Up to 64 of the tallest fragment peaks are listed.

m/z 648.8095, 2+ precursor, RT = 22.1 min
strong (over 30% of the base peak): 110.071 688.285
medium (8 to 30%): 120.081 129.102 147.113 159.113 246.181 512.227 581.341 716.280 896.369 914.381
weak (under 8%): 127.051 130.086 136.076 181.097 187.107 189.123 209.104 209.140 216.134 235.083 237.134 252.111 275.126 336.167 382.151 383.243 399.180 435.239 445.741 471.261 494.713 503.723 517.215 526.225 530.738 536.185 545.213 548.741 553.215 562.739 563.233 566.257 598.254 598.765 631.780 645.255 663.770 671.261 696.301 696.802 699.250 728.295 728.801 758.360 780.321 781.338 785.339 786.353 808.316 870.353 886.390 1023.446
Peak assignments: y1 (147.113) | y2 (246.181) | y3 (383.243) | y5 (581.341) | b5 (553.215) | b6 (716.280) | b8 (914.381) | b9^2 (526.225) | y1-H2O (129.102) | y1-NH3 (130.086) | b5-NH3 (536.185) | b6-NH3 (699.250) | b8-H2O (896.369) | b9-H2O^2 (517.215) | a6 (688.285) | a8 (886.390) | int HV-CO (209.140) | int D[-18.0106]H (235.083) | int HV (237.134) | int PTH (336.167) | int FD[-18.0106]H (382.151) | int PTHV (435.239) | int FD[-18.0106]HY (545.213) | immonium H (110.071) | immonium F (120.081) | immonium Y (136.076)
Best hit: GNFD[-18.0106]HYPTHVK
Posterior probability: 0.80
Next best: none found
Precursor neutral mass: 1295.604 Da

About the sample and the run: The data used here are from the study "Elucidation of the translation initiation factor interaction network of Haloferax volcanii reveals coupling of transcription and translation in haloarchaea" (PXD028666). The sample originates from Haloferax volcanii. Sample conditions: material: cytoplasmic extract, nickel affinity eluate; extract: His6-tag co-affinity isolation, tryptic digest. Protease used: trypsin. The spectra come from LTQ Orbitrap Velos, and fragmentation was by HCD.